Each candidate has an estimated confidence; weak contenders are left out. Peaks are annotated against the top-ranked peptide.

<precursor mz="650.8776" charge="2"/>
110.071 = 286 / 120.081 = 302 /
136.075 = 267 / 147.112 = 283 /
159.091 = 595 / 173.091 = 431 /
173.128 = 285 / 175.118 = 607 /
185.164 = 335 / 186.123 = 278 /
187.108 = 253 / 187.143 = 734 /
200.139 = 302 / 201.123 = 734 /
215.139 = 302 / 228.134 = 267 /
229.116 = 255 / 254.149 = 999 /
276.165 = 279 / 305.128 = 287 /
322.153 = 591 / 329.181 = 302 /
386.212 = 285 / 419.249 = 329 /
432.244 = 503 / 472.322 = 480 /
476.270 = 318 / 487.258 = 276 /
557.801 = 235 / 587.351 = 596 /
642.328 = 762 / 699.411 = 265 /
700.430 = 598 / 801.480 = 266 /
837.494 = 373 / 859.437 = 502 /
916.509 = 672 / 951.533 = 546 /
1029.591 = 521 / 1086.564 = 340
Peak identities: 147.112 [y1] | 801.480 [y7] | 916.509 [y8] | 1029.591 [y9] | 173.091 [b2] | 254.149 [b3-H2O]
Leading candidate: ATVLDSNLNIIK - 0.90
Modified residues: none
Explained intensity: 19%
Backbone bonds with an ion: 5 of 11
Neutral mass: 1299.741 Da
Another precursor seems to contribute: WYNHIDALLR (2+), giving 175.118 [y1] | 472.322 [y4] | 587.351 [y5] | 700.430 [y6] | 837.494 [y7] | 951.533 [y8]

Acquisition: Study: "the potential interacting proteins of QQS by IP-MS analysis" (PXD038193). The sample derives from Arabidopsis thaliana. Conditions of this sample: material: anthers; time: flower stage 12-15; genotype: QQS overexpression (35S:QQS-Flag); extract: anti-FLAG immunoprecipitation. Digestion: trypsin. For these measurements the instrument was LTQ and fragmentation was done by HCD.